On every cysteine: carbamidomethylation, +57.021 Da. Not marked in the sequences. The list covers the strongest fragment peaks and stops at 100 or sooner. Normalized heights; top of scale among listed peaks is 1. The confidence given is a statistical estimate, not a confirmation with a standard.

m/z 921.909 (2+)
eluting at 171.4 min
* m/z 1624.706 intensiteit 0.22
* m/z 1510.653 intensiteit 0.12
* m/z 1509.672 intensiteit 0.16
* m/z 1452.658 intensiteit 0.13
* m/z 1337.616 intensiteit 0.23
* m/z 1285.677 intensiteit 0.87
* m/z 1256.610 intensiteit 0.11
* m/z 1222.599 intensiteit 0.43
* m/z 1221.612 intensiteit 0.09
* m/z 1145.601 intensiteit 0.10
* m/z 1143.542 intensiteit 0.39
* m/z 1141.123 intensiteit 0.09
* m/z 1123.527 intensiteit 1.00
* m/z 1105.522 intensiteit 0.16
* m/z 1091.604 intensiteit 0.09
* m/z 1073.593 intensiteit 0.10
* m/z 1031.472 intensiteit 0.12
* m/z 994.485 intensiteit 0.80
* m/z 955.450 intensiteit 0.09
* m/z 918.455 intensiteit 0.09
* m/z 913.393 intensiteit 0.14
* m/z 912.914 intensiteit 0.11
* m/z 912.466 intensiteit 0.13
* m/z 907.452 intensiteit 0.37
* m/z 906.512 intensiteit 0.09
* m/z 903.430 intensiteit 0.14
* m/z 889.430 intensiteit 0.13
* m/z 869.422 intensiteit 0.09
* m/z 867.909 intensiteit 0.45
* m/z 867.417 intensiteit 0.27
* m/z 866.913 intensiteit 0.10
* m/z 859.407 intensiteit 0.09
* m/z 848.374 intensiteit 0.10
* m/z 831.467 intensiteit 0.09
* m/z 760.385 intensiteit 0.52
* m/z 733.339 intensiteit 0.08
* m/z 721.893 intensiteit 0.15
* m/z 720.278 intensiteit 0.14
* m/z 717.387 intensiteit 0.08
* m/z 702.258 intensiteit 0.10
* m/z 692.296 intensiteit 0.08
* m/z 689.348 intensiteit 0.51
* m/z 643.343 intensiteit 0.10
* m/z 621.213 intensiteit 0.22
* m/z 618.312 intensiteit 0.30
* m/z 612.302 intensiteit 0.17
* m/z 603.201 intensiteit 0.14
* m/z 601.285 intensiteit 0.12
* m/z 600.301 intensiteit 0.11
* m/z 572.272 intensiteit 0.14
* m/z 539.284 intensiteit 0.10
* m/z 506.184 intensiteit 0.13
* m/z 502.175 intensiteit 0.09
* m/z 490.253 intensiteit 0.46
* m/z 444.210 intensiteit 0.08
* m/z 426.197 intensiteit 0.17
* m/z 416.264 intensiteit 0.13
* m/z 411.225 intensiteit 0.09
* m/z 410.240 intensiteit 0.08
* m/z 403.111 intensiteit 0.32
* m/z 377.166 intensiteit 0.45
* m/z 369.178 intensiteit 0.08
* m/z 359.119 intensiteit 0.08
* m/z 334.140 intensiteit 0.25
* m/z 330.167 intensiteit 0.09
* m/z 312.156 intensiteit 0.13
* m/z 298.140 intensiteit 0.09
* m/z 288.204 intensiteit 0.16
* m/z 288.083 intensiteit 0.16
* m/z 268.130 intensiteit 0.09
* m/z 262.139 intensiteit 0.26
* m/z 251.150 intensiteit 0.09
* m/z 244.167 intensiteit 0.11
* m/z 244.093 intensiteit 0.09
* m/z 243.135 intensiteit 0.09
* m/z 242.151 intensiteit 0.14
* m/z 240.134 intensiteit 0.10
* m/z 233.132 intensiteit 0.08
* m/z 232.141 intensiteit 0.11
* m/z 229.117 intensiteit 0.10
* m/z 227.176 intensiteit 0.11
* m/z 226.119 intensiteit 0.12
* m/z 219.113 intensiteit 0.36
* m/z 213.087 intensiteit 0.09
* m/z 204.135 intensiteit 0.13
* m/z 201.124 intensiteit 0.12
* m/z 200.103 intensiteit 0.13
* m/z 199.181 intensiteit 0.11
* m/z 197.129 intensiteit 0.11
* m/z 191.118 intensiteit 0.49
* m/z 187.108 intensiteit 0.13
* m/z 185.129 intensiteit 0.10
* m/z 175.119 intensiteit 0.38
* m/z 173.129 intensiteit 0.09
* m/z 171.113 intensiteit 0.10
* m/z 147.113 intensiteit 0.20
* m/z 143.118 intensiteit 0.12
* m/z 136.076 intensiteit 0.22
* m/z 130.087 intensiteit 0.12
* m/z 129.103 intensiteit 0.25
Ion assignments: 147.113 is y1+, 262.139 is y2+, 377.166 is y3+, 490.253 is y4+, 618.312 is y5+, 689.348 is y6+, 760.385 is y7+, 907.452 is y8+, 994.485 is y9+, 1123.527 is y10+, 1222.599 is y11+, 1337.616 is y12+, 1452.658 is y13+, 1509.672 is y14+, 1624.706 is y15+, 848.374 is y16++, 219.113 is b2+, 334.140 is b3+, 506.184 is b5+, 621.213 is b6+, 720.278 is b7+, 129.103 is y1-H2O+, 130.087 is y1-NH3+, 600.301 is y5-H2O+, 601.285 is y5-NH3+, 889.430 is y8-H2O+, 1105.522 is y10-H2O+, 603.201 is b6-H2O+, 191.118 is a2+, 912.914 is parent-H2O++, 913.393 is parent-NH3++, 200.103 is int. AQ, 201.124 is int. VE-CO, 229.117 is int. VE, 242.151 is int. QI, 244.093 is int. ADG, 288.083 is int. DGD, 359.119 is int. ADGD, 403.111 is int. DGDD
What it could be:
1) FADGDDVESFAAQIDDK, 99%
PTMs: none; Molecular formula: C79H115N19O32; Calculated mass: 1841.7956 Da; Share of listed intensity explained: 55%; Order taken from the database: none

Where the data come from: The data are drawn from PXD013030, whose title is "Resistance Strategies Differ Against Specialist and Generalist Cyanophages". The sample: organism: Synechococcus; treatment: cyanophage infection. Digestion enzyme: trypsin. These are HCD spectra acquired on Q Exactive.